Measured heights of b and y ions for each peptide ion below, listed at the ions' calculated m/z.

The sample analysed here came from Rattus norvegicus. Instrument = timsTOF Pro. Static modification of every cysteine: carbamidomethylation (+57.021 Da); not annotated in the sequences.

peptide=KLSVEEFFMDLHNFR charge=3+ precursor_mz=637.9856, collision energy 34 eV
(835.885,100%) <y(13)^2+>, (980.509,94%) <b(8)>, (573.289,74%) <y(4)>, (932.441,73%) <y(7)>, (401.204,70%) <y(6)^2+>, (540.258,65%) <y(8)^2+>, (436.230,63%) <y(3)>, (742.835,59%) <y(11)^2+>
(678.314,54%) <y(10)^2+>, (892.427,54%) <y(14)^2+>, (686.373,46%) <y(5)>, (1079.509,39%) <y(8)>, (686.372,37%) <b(6)>, (801.400,31%) <y(6)>, (1111.549,24%) <b(9)>, (428.287,21%) <b(4)>

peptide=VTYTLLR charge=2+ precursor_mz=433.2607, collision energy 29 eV
(665.398,100%) <y(5)>, (766.446,58%) <y(6)>, (502.335,49%) <y(4)>, (201.123,20%) <b(2)>, (401.287,16%) <y(3)>, (691.403,13%) <b(6)>, (465.234,13%) <b(4)>, (288.203,10%) <y(2)>

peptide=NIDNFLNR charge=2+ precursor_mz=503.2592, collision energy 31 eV
(778.384,100%) <y(6)>, (549.314,50%) <y(4)>, (402.246,31%) <y(3)>, (663.357,31%) <y(5)>, (717.357,29%) <b(6)>, (891.468,24%) <y(7)>, (343.161,22%) <b(3)>

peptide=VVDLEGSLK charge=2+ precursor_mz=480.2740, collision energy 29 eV
(761.404,100%) <y(7)>, (646.377,43%) <y(6)>, (533.293,43%) <y(5)>, (347.229,32%) <y(3)>, (860.472,31%) <y(8)>, (314.171,30%) <b(3)>, (613.319,29%) <b(6)>, (556.298,19%) <b(5)>
(404.250,15%) <y(4)>, (260.197,14%) <y(2)>, (813.435,14%) <b(8)>

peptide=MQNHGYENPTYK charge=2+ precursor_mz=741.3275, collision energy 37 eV
(860.336,100%) <b(7)>, (914.425,91%) <y(7)>, (971.447,84%) <y(8)>, (1071.431,84%) <b(9)>, (731.293,77%) <b(6)>, (622.320,75%) <y(5)>, (1108.506,50%) <y(9)>, (508.277,42%) <y(4)>

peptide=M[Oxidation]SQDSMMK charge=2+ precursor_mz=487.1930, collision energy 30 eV
(409.194,100%) <y(3)>, (611.253,90%) <y(5)>, (496.226,89%) <y(4)>, (826.343,80%) <y(7)>, (278.153,66%) <y(2)>, (565.192,60%) <b(5)>, (363.133,51%) <b(3)>, (739.311,44%) <y(6)>

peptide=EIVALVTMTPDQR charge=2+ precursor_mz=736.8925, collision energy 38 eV
(848.393,100%) <y(7)>, (243.134,85%) <b(2)>, (303.178,62%) <y(2)>, (526.324,55%) <b(5)>, (413.239,48%) <b(4)>, (515.257,45%) <y(4)>, (747.345,44%) <y(6)>, (947.461,39%) <y(8)>
(625.392,35%) <b(6)>, (857.480,32%) <b(8)>, (342.202,31%) <b(3)>, (1060.546,25%) <y(9)>, (616.305,7%) <y(5)>, (1131.583,7%) <y(10)>, (1170.608,7%) <b(11)>

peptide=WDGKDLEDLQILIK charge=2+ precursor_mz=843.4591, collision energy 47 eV
(602.257,100%) <b(5)>, (727.508,54%) <y(6)>, (1199.688,52%) <y(10)>, (487.230,42%) <b(4)>, (260.197,42%) <y(2)>, (373.281,36%) <y(3)>, (715.341,34%) <b(6)>, (1313.637,34%) <b(11)>
(359.135,33%) <b(3)>, (844.384,30%) <b(7)>, (1084.661,28%) <y(9)>, (1384.805,28%) <y(12)>, (1499.832,27%) <y(13)>, (614.424,26%) <y(5)>, (842.535,26%) <y(7)>, (1072.495,25%) <b(9)>
(959.411,22%) <b(8)>, (486.365,21%) <y(4)>, (971.577,20%) <y(8)>, (1200.553,9%) <b(10)>

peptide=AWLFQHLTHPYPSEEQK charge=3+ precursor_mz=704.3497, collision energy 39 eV
(927.463,100%) <y(15)^2+>, (982.968,92%) <b(16)^2+>, (533.257,91%) <y(4)>, (258.124,84%) <b(2)>, (717.341,84%) <y(6)>, (880.405,84%) <y(7)>, (797.386,81%) <y(13)^2+>, (854.418,78%) <b(14)^2+>
(870.921,74%) <y(14)^2+>, (918.939,68%) <b(15)^2+>, (896.478,67%) <b(7)>, (664.828,66%) <y(11)^2+>, (733.357,60%) <y(12)^2+>, (997.525,59%) <b(8)>, (1134.584,52%) <b(9)>, (977.457,39%) <y(8)>
(646.335,31%) <b(5)>, (1215.564,22%) <y(10)>

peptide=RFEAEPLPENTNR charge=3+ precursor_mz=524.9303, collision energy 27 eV
(633.295,100%) <y(5)>, (633.299,91%) <b(5)>, (730.352,85%) <b(6)>, (730.348,82%) <y(6)>, (504.257,76%) <b(4)>, (843.432,65%) <y(7)>, (365.678,50%) <y(6)^2+>, (843.436,38%) <b(7)>
(365.680,35%) <b(6)^2+>, (635.307,32%) <y(11)^2+>, (390.210,27%) <y(3)>, (433.219,5%) <b(3)>, (504.252,5%) <y(4)>

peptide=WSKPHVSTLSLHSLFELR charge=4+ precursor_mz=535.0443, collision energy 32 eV
(451.248,100%) <y(7)^2+>, (551.306,56%) <y(9)^2+>, (564.314,48%) <y(4)>, (677.398,43%) <y(5)>, (901.489,37%) <y(7)>, (1014.573,35%) <y(8)>, (417.246,33%) <y(3)>, (1101.605,31%) <y(9)>
(923.473,30%) <b(8)>, (764.430,28%) <y(6)>, (288.203,16%) <y(2)>, (925.483,6%) <b(16)^2+>

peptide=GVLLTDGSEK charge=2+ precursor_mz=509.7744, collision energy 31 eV
(656.361,100%) <b(7)>, (420.209,93%) <y(4)>, (270.181,60%) <b(3)>, (636.284,47%) <y(6)>, (535.236,46%) <y(5)>, (749.368,46%) <y(7)>, (862.452,26%) <y(8)>, (599.340,20%) <b(6)>

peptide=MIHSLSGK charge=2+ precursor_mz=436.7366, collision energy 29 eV
(628.341,100%) <y(6)>, (491.282,42%) <y(5)>, (404.250,35%) <y(4)>, (741.425,33%) <y(7)>, (291.166,32%) <y(3)>, (469.223,28%) <b(4)>, (382.191,24%) <b(3)>, (669.339,19%) <b(6)>
(726.360,18%) <b(7)>, (582.307,7%) <b(5)>

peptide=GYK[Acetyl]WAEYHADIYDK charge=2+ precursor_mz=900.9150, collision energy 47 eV
(391.198,100%) <b(3)>, (724.351,97%) <y(6)>, (648.314,58%) <b(5)>, (425.203,44%) <y(3)>, (262.140,41%) <y(2)>, (538.287,40%) <y(4)>, (653.314,38%) <y(5)>, (861.410,38%) <y(7)>
(577.277,36%) <b(4)>, (1024.473,34%) <y(8)>, (1224.553,34%) <y(10)>, (940.420,32%) <b(7)>, (1153.516,25%) <y(9)>, (777.357,19%) <b(6)>, (1263.543,18%) <b(10)>, (1410.632,18%) <y(11)>